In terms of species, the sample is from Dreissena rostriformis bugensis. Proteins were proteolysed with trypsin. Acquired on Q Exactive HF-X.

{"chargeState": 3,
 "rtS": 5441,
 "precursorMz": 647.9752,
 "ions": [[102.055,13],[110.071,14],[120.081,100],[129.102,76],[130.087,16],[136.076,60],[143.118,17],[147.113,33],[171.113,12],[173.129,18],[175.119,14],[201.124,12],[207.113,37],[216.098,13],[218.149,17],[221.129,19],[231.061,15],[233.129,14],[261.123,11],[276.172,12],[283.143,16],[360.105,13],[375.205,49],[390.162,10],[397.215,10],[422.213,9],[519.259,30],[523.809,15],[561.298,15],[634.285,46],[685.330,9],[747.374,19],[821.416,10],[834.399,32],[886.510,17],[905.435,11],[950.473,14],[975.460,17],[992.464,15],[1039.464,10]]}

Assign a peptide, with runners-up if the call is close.
* FKLGDPYESASIDGSPMK: 90%

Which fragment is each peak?
147.113 y1, 375.205 y3, 519.259 y5, 634.285 y6, 747.374 y7, 834.399 y8, 905.435 y9, 992.464 y10, 276.172 b2, 561.298 b5, 821.416 b7, 950.473 b8, 129.102 y1-H2O, 130.087 y1-NH3, 261.123 y2-NH3, 975.460 y10-NH3, 143.118 internal LG-CO, 171.113 internal LG, 173.129 internal SI-CO, 201.124 internal SI, 390.162 internal PYE, 102.055 imm E, 120.081 imm F, 136.076 imm Y